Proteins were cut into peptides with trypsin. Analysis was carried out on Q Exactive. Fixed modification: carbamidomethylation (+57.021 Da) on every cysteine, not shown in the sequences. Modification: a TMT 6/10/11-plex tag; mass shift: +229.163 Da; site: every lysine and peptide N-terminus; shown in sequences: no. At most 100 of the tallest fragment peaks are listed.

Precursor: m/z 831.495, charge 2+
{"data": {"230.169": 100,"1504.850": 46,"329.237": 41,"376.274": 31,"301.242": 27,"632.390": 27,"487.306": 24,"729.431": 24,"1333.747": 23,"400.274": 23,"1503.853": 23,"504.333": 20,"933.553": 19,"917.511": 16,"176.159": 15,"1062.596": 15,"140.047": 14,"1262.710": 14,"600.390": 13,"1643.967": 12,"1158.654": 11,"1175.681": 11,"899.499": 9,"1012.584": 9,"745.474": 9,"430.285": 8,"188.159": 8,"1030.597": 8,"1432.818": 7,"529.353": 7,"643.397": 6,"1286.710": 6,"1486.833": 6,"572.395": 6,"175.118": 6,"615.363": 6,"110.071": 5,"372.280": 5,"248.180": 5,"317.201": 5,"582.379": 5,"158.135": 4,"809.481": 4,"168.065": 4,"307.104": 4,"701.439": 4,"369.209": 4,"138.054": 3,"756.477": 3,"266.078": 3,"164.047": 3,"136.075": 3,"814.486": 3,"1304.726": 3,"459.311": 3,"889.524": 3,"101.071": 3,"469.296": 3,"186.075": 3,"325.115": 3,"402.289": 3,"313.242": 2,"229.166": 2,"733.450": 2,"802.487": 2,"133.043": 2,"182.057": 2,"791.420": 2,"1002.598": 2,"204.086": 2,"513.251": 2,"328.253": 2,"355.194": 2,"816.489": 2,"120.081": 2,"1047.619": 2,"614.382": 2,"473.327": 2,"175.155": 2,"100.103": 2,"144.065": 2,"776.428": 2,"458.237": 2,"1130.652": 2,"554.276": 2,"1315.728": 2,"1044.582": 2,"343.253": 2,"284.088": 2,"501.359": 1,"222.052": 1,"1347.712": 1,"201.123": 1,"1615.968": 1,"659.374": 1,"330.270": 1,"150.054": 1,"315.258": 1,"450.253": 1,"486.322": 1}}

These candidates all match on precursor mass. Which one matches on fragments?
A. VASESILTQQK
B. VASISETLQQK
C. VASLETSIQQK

C

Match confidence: very strong
Labelled peaks:
immonium Q	101.071
SL internal	201.123
intact tag	230.169
a1	301.242
b1	329.237
a2	372.280
y1	376.274
b2	400.274
a3	459.311
b3-H2O	469.296
y2-H2O	486.322
b3	487.306
y2	504.333
a4	572.395
b4-H2O	582.379
b4	600.390
y3-H2O	614.382
y3-NH3	615.363
y3	632.390
a5	701.439
b5	729.431
y4	745.474
b7-H2O	899.499
b7	917.511
y6	933.553
a8	1002.598
b8-H2O	1012.584
b8	1030.597
y7-H2O	1044.582
y7	1062.596
a9	1130.652
b9	1158.654
y8	1175.681
y9	1262.710
b10	1286.710
y10-H2O	1315.728
y10	1333.747